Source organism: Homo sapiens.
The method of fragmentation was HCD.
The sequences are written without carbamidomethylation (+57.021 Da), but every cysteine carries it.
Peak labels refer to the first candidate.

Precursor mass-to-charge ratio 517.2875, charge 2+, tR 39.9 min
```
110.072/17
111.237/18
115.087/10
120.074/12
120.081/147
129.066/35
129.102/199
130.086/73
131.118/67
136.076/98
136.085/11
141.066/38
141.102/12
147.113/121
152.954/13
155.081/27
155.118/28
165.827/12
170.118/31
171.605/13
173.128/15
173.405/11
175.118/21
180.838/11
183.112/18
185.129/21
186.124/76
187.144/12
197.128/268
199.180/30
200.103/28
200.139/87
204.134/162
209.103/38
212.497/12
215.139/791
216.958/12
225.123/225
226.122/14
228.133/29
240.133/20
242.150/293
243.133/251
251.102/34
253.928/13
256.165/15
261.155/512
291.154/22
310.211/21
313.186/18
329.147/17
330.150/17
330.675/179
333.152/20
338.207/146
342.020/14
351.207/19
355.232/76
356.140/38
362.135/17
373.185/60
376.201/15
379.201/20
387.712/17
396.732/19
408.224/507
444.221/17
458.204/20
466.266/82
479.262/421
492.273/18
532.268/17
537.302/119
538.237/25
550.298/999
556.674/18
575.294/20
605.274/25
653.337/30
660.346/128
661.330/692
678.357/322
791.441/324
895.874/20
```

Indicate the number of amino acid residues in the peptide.
Its length is 10 residues.

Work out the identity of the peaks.
147.113: y1 +K; 204.134: y2 +G; 261.155: y3 +G; 408.224: y4 +F; 479.262: y5 +A; 240.133: y5^2; 550.298: y6 +A; 678.357: y7 +Q; 791.441: y8 +L; 243.133: b2 +EL; 129.102: y1-18; 130.086: y1-17; 186.124: y2-18; 661.330: y7-17; 387.712: y8-17^2; 225.123: b2-18; 338.207: b3-18; 466.266: b4-18; 537.302: b5-18; 215.139: a2; 200.103: internal QA; 242.150: internal LQ; 313.186: internal LQA; 355.232: internal LLQ; 120.081: immonium F

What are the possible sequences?
ELLQAAFGGK [secure]

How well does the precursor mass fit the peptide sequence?
Calc. m/z 517.2875, error +0.1 ppm.

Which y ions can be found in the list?
y1, y2, y3, y4, y5, y6, y7 and y8.

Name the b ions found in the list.
b2.